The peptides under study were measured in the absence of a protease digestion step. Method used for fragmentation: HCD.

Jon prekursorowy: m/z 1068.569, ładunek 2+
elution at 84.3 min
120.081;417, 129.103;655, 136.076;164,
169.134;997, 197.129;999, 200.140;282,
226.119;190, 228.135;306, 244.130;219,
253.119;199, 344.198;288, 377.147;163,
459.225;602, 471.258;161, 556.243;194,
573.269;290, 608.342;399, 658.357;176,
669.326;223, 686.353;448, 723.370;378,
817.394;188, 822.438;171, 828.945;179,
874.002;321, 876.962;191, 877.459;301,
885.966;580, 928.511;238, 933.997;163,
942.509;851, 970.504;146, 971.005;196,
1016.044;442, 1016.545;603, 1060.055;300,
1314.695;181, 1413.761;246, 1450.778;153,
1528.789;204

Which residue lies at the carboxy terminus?
Residue: serine (S).

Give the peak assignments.
y2 = 253.12; y5 = 608.34; y6 = 723.37; y7 = 822.44; y12 = 1450.78; y16(2+) = 970.50; b2 = 197.13; b3 = 344.20; b4 = 459.23; b5 = 573.27; b6 = 686.35; b7 = 817.39; b11 = 1314.70; b12 = 1413.76; b13 = 1528.79; b14(2+) = 828.95; b15(2+) = 885.97; b16(2+) = 942.51; b17(2+) = 1016.04; b5-17 = 556.24; b6-17 = 669.33; b15-18(2+) = 876.96; b15-17(2+) = 877.46; b16-17(2+) = 934.00; a2 = 169.13; a6 = 658.36; precursor-17(2+) = 1060.06; NL-28 internal = 200.14; NL internal = 228.14; DK internal = 244.13; FDN internal = 377.15; DKNI internal = 471.26; imm F = 120.08; y16(2+) isotope = 971.01; b17(2+) isotope = 1016.55

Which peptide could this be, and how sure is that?
PVFDNLMQQKLVDKNIFS (near certain)

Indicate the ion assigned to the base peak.
The peak at m/z 197.129 is the ion b2, which here means the first 2 residues (PV), charge 1+.

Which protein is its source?
Cathepsin D (Ctsd, P18242), residues 211 to 228; it is shared, with other genes numbering 1.